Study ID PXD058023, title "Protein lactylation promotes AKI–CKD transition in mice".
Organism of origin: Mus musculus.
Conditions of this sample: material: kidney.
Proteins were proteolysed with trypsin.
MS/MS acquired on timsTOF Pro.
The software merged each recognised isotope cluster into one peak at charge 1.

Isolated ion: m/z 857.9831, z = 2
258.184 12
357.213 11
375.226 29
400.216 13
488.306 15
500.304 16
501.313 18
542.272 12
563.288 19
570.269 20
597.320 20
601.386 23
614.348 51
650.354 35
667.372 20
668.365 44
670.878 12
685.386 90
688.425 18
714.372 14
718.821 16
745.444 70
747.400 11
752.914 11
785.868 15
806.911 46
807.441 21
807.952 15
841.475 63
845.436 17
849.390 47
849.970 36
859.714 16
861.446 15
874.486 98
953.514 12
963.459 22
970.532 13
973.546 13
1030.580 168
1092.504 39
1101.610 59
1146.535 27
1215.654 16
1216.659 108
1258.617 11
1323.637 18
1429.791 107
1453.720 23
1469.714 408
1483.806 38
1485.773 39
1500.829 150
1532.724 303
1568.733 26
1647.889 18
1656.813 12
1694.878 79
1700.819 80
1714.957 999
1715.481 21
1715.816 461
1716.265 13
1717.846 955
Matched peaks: 258.184 a3; 357.213 y3-H2O; 375.226 y3; 400.216 internal AK(+86.04)N; 488.306 y4; 500.304 b4; 597.320 b5-NH3; 601.386 y5; 614.348 b5; 667.372 b6-H2O; 668.365 b6-NH3; 670.878 b13(2+); 685.386 b6; 688.425 y6; 745.444 y7; 841.475 b8; 874.486 y8; 970.532 b9; 973.546 y9; 1030.580 y10; 1101.610 y11; 1215.654 y12; 1429.791 y13; 1483.806 y14-NH3; 1500.829 y14; 1714.957 precursor
Candidate: TIAK(+86.04)NAGVEGSLIVEK - probable, 90%
Modifications: hydroxyisobutyrylation on K4
Formula: C75H131N19O26
Precursor error: +0.2 ppm
Matched intensity: 41%
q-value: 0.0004
Neutral mass: 1713.952 Da
Cleavage: one end was not made by the enzyme